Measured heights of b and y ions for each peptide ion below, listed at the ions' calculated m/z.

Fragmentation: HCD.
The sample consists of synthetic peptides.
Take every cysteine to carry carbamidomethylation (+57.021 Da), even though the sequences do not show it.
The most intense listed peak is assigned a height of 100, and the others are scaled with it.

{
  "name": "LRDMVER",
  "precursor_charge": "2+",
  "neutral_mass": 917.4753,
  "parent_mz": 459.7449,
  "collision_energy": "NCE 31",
  "mz": [175.119, 270.192, 304.162, 385.219, 403.230, 516.260, 534.270, 615.328, 649.297, 744.371],
  "ab": [100, 12, 12, 12, 8, 12, 29, 29, 54, 50],
  "ann": ["y1", "b2", "y2", "b3", "y3", "b4", "y4", "b5", "y5", "b6"]
}

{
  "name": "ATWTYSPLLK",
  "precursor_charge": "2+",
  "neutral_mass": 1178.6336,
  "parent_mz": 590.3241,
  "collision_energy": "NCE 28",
  "mz": [147.113, 173.092, 260.197, 359.171, 460.219, 470.334, 504.282, 557.366, 720.429, 821.477, 1007.556, 1108.604],
  "ab": [9, 10, 4, 1, 3, 14, 13, 17, 48, 100, 34, 2],
  "ann": ["y1", "b2", "y2", "b3", "b4", "y4", "y8++", "y5", "y6", "y7", "y8", "y9"]
}

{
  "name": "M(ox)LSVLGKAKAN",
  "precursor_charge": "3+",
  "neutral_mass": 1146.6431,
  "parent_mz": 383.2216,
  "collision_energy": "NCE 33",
  "mz": [133.061, 204.098, 261.127, 266.166, 294.677, 332.193, 348.159, 351.219, 400.753, 403.230, 444.269, 447.227, 500.811, 531.325, 588.346, 701.430, 800.499, 887.531],
  "ab": [56, 21, 18, 8, 52, 45, 5, 73, 14, 100, 26, 1, 4, 16, 63, 30, 3, 2],
  "ann": ["y1", "y2", "b2", "y5++", "y6++", "y3", "b3", "y7++", "y8++", "y4", "y9++", "b4", "y10++", "y5", "y6", "y7", "y8", "y9"]
}

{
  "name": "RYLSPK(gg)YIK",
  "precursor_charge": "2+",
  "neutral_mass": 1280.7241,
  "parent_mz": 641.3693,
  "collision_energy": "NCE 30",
  "mz": [147.113, 260.197, 423.260, 430.243, 433.256, 511.775, 520.288, 568.317, 617.341, 665.398, 762.451, 849.483, 859.478, 962.567, 1022.542, 1125.630, 1135.626],
  "ab": [87, 54, 28, 11, 27, 29, 82, 21, 8, 5, 25, 11, 75, 6, 100, 12, 79],
  "ann": ["y1", "y2", "y3", "b6++", "b3", "b7++", "b4", "b8++", "b5", "y4", "y5", "y6", "b6", "y7", "b7", "y8", "b8"]
}

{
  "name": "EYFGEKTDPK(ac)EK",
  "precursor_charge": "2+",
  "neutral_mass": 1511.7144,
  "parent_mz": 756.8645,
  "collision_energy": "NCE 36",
  "mz": [147.113, 276.155, 293.113, 444.245, 446.261, 537.277, 543.314, 610.812, 658.341, 692.343, 759.388, 855.388, 887.483, 970.415, 1016.526, 1073.547, 1220.616],
  "ab": [7, 7, 18, 4, 10, 5, 100, 11, 5, 4, 15, 2, 11, 13, 3, 16, 8],
  "ann": ["y1", "y2", "b2", "y7++", "y3", "y9++", "y4", "y10++", "y5", "y11++", "y6", "b7", "y7", "b8", "y8", "y9", "y10"]
}

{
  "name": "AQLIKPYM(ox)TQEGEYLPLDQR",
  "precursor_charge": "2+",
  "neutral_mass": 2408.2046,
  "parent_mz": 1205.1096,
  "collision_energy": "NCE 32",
  "mz": [175.119, 200.103, 303.178, 313.187, 418.204, 426.271, 531.289, 554.366, 628.341, 651.419, 741.425, 904.489, 928.430, 992.478, 1049.020, 1090.553, 1105.562, 1219.595, 1319.666, 1347.654, 1448.702, 1668.794, 1855.853, 1983.948],
  "ab": [4, 52, 61, 100, 3, 16, 1, 1, 28, 2, 6, 6, 2, 13, 2, 9, 1, 4, 1, 4, 5, 1, 18, 1],
  "ann": ["y1", "b2", "y2", "b3", "y3", "b4", "y4", "b5", "y5", "b6", "y6", "y7", "y15++", "y16++", "y17++", "y9", "y18++", "y10", "b11", "y11", "y12", "b14", "y15", "y16"]
}

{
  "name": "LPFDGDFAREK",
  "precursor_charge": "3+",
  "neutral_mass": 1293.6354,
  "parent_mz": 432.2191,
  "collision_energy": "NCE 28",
  "mz": [147.113, 211.144, 325.685, 383.198, 411.709, 469.222, 503.294, 542.757, 591.283, 645.288, 650.362, 765.389, 822.410, 937.437, 1084.506],
  "ab": [8, 10, 50, 3, 38, 55, 18, 100, 97, 3, 18, 5, 23, 33, 15],
  "ann": ["y1", "b2", "y5++", "y6++", "y7++", "y8++", "y4", "y9++", "y10++", "b6", "y5", "y6", "y7", "y8", "y9"]
}

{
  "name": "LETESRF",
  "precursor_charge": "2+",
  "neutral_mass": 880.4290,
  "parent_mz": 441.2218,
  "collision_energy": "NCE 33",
  "mz": [166.086, 243.134, 322.187, 409.219, 538.262, 639.310, 768.352],
  "ab": [3, 19, 2, 32, 15, 100, 40],
  "ann": ["y1", "b2", "y2", "y3", "y4", "y5", "y6"]
}

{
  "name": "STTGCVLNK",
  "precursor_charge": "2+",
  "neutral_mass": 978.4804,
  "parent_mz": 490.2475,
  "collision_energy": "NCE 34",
  "mz": [147.113, 189.087, 261.156, 317.173, 345.684, 374.240, 396.208, 473.308, 633.339, 690.360, 791.408, 892.456],
  "ab": [37, 52, 82, 7, 2, 61, 9, 33, 31, 92, 100, 4],
  "ann": ["y1", "b2", "y2", "y5++", "y6++", "y3", "y7++", "y4", "y5", "y6", "y7", "y8"]
}

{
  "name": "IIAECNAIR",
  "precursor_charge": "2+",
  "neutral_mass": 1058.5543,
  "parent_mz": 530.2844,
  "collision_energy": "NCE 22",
  "mz": [175.119, 227.175, 288.203, 298.213, 417.200, 427.255, 473.283, 473.742, 633.314, 762.356, 833.393, 946.477],
  "ab": [3, 40, 1, 7, 10, 2, 3, 9, 10, 14, 100, 5],
  "ann": ["y1", "b2", "y2", "b3", "y7++", "b4", "y4", "y8++", "y5", "y6", "y7", "y8"]
}

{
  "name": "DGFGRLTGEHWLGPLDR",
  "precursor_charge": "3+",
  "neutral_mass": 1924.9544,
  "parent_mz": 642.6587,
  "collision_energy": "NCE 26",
  "mz": [175.119, 497.267, 500.283, 535.754, 557.304, 628.794, 670.388, 685.336, 713.847, 856.468, 876.429, 933.442, 1070.501],
  "ab": [17, 17, 22, 94, 100, 83, 94, 50, 17, 39, 17, 33, 22],
  "ann": ["y1", "y8++", "y4", "b10++", "y5", "b11++", "y6", "b12++", "b13++", "y7", "b16++", "b9", "b10"]
}

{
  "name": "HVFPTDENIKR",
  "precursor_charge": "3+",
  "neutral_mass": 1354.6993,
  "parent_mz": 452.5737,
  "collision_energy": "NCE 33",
  "mz": [175.119, 237.135, 265.674, 303.214, 330.195, 384.203, 387.709, 416.298, 438.233, 486.759, 530.341, 560.293, 582.303, 659.383, 697.330, 774.410, 826.373, 875.458, 972.511],
  "ab": [85, 79, 8, 37, 11, 100, 5, 31, 11, 81, 52, 22, 8, 34, 19, 63, 9, 62, 31],
  "ann": ["y1", "b2", "y4++", "y2", "y5++", "b3", "y6++", "y3", "y7++", "y8++", "y4", "y9++", "b5", "y5", "b6", "y6", "b7", "y7", "y8"]
}

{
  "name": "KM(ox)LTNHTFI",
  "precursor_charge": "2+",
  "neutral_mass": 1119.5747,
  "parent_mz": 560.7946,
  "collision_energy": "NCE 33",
  "mz": [132.102, 276.138, 279.170, 371.189, 380.218, 389.222, 421.713, 490.269, 495.247, 517.277, 604.312, 631.320, 732.367, 741.371, 842.419, 845.452, 992.487],
  "ab": [14, 18, 62, 100, 3, 4, 100, 3, 24, 14, 41, 6, 13, 32, 13, 18, 14],
  "ann": ["y1", "b2", "y2", "b6++", "y3", "b3", "b7++", "b4", "b8++", "y4", "b5", "y5", "y6", "b6", "b7", "y7", "y8"]
}

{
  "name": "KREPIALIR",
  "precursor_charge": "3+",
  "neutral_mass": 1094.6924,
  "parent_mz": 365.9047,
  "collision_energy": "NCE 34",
  "mz": [175.119, 201.147, 207.627, 256.153, 285.203, 288.203, 312.695, 401.287, 414.246, 472.324, 484.306, 511.299, 585.408, 624.383, 682.461, 695.420],
  "ab": [74, 2, 5, 9, 4, 34, 2, 41, 10, 100, 9, 9, 8, 2, 2, 3],
  "ann": ["y1", "y3++", "b3++", "b4++", "b2", "y2", "b5++", "y3", "b3", "y4", "y8++", "b4", "y5", "b5", "y6", "b6"]
}